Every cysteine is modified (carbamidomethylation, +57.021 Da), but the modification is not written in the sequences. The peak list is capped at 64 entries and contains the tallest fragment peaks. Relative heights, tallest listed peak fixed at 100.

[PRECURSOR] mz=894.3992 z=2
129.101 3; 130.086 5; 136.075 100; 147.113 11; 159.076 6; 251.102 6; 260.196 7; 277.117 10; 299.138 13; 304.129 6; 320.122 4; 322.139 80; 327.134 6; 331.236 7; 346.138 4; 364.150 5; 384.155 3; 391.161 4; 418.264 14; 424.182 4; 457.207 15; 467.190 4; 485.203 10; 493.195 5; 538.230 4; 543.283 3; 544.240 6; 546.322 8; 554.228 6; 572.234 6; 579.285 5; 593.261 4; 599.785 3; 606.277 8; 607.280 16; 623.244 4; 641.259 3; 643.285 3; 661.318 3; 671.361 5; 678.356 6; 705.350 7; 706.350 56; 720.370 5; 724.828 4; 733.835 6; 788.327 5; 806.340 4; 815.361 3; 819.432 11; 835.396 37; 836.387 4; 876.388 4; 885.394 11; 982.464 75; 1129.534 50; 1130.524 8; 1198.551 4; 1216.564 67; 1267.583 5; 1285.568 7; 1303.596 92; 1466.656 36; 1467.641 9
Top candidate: TGYYSSFFECQSAIK (confidence 0.99)
PTMs: only the fixed ones | Chemical formula: C81H114N18O26S | Calculated monoisotopic mass: 1786.7872 Da | Mass error: -1.9 ppm | Bond coverage: 13 of 14 | Measured neutral mass: 1786.784 Da | Order taken from the database: T1-G2
Identified fragments: y1 (147.113), y2 (260.196), y3 (331.236), y4 (418.264), y5 (546.322), y6 (706.350), y7 (835.396), y8 (982.464), y9 (1129.534), y10 (1216.564), y11 (1303.596), y12 (1466.656), y12^2+ (733.835), y13^2+ (815.361), b2 (159.076), b3 (322.139), b4 (485.203), b5 (572.234), b7 (806.340), y1-H2O (129.101), y1-NH3 (130.086), y10-H2O (1198.551), y10-H2O^2+ (599.785), y12-H2O^2+ (724.828), b3-H2O (304.129), b4-H2O (467.190), b5-H2O (554.228), b6-H2O (641.259), b7-H2O (788.327), a4 (457.207), a5 (544.240), precursor-H2O^2+ (885.394), int. YS (251.102), int. FE (277.117), int. YY-CO (299.138), int. YY (327.134), int. GYY (384.155), int. FFE (424.182), immonium Y (136.075)

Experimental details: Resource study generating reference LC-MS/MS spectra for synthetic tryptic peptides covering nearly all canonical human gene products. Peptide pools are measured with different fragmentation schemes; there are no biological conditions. Experimental condition: run type: standard. How were the ions fragmented? By HCD. These are synthetic peptides, not a digest.